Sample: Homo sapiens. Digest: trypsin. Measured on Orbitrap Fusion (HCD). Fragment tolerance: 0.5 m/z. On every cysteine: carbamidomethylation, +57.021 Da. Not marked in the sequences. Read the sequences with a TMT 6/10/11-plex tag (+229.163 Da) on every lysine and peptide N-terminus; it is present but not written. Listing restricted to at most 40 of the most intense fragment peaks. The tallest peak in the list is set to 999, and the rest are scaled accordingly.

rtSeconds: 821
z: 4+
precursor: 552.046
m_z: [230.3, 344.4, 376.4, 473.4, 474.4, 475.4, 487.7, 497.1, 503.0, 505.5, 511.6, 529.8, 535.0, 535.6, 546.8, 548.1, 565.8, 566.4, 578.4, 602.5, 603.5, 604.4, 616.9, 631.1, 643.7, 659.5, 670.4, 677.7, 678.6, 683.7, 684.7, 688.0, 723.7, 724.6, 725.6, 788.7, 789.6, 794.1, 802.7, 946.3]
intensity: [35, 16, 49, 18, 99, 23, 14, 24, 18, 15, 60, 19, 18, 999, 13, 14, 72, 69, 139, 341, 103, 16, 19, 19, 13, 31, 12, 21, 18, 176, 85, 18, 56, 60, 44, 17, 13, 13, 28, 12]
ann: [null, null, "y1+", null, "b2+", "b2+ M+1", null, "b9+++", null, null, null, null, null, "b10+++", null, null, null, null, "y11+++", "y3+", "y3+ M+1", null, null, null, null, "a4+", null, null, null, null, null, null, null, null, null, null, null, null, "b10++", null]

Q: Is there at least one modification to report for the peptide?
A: None.

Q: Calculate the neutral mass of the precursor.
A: Mass (neutral) 2204.155 Da, computed as (m/z − 1.00728) × 4.

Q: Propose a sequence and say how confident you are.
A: EDGREEGKEDPEK
Estimated probability: 0.99